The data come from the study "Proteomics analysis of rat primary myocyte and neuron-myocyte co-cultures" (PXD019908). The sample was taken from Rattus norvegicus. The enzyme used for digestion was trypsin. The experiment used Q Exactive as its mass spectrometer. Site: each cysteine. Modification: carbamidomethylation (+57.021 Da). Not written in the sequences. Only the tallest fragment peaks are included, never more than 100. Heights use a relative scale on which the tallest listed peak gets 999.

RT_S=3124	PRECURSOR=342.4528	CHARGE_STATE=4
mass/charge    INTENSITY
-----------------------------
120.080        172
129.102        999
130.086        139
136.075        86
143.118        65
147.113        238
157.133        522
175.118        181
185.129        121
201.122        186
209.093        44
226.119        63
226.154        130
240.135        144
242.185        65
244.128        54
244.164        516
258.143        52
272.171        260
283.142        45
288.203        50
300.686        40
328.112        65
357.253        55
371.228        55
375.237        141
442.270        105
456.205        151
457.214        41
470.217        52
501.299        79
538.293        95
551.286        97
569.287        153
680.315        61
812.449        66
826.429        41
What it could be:
1. LAIKEPDDKIPK	almost certain, 99%
Mods: none
Chemical formula: C62H107N15O19
Theoretical neutral mass: 1365.7868 Da
Bonds covered: 6 of 11
Protein match: ATP-dependent 6-phosphofructokinase, platelet type (Pfkp, P47860)
Protein positions: 397-408
Organism: Rattus norvegicus
Measured neutral mass: 1365.782 Da
Order not fixed by the main ion series: L1-A2, I3-E5, P6-D7, D8-K9
Fragment annotation: 147.113 y(1)+ +K; 244.164 y(2)+ +P; 357.253 y(3)+ +I; 300.686 y(5)++ +DK; 812.449 y(7)+ +PD; 185.129 b(2)+ +LA; 129.102 y(1)-H2O+; 130.086 y(1)-NH3+; 226.154 y(2)-H2O+; 157.133 a(2)+; 328.112 internal PDD; 371.228 internal IKE; 456.205 internal PDDK